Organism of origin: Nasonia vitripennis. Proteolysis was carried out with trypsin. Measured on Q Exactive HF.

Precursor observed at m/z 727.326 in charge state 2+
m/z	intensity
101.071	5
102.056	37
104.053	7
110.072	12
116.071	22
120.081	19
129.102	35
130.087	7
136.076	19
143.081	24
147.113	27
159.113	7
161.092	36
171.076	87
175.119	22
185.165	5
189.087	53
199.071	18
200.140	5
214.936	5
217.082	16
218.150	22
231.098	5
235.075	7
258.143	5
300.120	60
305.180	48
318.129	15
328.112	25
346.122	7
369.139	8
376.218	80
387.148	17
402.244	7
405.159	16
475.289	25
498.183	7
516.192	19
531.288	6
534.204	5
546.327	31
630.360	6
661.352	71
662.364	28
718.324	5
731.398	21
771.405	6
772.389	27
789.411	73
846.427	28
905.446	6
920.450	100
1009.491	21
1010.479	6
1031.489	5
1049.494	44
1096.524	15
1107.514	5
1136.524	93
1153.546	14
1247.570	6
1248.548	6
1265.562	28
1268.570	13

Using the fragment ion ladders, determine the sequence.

The precursor sits at m/z 727.326 with charge 2+, so the neutral mass is 1452.637 Da.

y series | from C-terminus | start H2O + H+ (19.018):
y1 147.113: +128.095 = K
y2 218.150: +71.037 = A
y3 305.180: +87.030 = S
y4 376.218: +71.038 = A
y5 475.289: +99.071 = V
y6 546.327: +71.038 = A
y7 661.352: +115.025 = D
y8 789.411: +128.059 = Q
y9 920.450: +131.039 = M
y10 1049.494: +129.044 = E
y11 1136.524: +87.030 = S
y12 1265.562: +129.038 = E
From the last y ion up to MH+: 188.08 = a gap that could be S + T

The b-ion series, read from the N-terminus, with a start of 1.007 (one proton):
b2 189.087: +188.080 = a gap that could be G + M, or S + T
b3 318.129: +129.042 = E
b4 405.159: +87.030 = S
b5 534.204: +129.045 = E

Sequence with mass gaps: <188.080>ESEMQDAVASAK.

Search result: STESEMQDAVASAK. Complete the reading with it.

188.080 = ST (calculated 188.080)
The peptide's calculated mass is 1452.640 Da.

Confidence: 99%
Peak annotations: immonium Q = 101.071, immonium E = 102.056, immonium M = 104.053, y1-H2O = 129.102, y1-NH3 = 130.087, y1 = 147.113, a2 = 161.092, b2-H2O = 171.076, b2 = 189.087, internal ES-H2O = 199.071, y2-H2O = 200.140, internal ES = 217.082, y2 = 218.150, internal TE = 231.098, internal VAS = 258.143, b3-H2O = 300.120, y3 = 305.180, b3 = 318.129, internal ESE-H2O = 328.112, internal ESE = 346.122, y4 = 376.218, b4-H2O = 387.148, b4 = 405.159, y5 = 475.289, b5-H2O = 516.192, b5 = 534.204, y6 = 546.327, y7 = 661.352, parent-H2O^2 = 718.324, y8-H2O = 771.405, y8-NH3 = 772.389, y8 = 789.411, y9 = 920.450, y10-H2O = 1031.489, y10 = 1049.494, y11 = 1136.524, y12-NH3 = 1248.548, y12 = 1265.562